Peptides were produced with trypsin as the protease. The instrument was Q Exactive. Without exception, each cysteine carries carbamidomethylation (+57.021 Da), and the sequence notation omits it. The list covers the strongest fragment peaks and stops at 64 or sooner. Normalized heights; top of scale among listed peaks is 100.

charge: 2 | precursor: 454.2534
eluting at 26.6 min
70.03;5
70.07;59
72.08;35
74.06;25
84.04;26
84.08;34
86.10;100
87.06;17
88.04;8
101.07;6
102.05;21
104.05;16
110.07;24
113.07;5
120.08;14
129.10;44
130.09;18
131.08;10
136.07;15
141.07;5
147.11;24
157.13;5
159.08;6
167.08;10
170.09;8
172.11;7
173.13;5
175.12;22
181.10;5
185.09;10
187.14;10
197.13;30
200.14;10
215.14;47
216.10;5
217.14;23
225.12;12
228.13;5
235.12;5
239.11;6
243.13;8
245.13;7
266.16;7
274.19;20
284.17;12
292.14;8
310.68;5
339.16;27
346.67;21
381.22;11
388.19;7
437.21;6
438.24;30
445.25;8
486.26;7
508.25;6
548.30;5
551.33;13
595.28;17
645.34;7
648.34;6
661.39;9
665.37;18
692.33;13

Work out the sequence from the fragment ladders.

The precursor's neutral mass is 906.492 Da, given m/z 454.2534 and charge 2+.

y ions: C-terminus first, starting mass water plus a proton (19.018):
y1 147.11: +128.09 = K
y2 284.17: +137.06 = H
y3 381.22: +97.05 = P
y4 438.24: +57.02 = G
y5 551.33: +113.09 = L/I
y6 665.37: +114.04 = N
Remaining mass between the last y ion and MH+: 242.13 = a gap that may be E + L/I, or K + N (this step gives no order)

These singly charged ions give only part of the sequence: <242.13>NLGPHK. L stands for leucine or isoleucine, which have the same mass.

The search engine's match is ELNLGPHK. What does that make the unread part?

242.13 = EL (calculated 242.127)
Calculated mass 906.492 Da; observed 906.492 Da.

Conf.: 0.99
Ion assignments:
* 147.11 = y1
* 284.17 = y2
* 381.22 = y3
* 438.24 = y4
* 551.33 = y5
* 665.37 = y6
* 243.13 = b2
* 129.10 = y1-H2O
* 130.09 = y1-NH3
* 266.16 = y2-H2O
* 648.34 = y6-NH3
* 225.12 = b2-H2O
* 339.16 = b3-H2O
* 102.05 = a1
* 215.14 = a2
* 445.25 = p-H2O(2+)
* 200.14 = int(LN-CO)
* 228.13 = int(LN)
* 235.12 = int(PH)
* 292.14 = int(GPH)
* 70.07 = P immonium
* 84.04 = E-H2O immonium
* 84.08 = K-NH3 immonium
* 86.10 = L/I immonium
* 87.06 = N immonium
* 110.07 = H immonium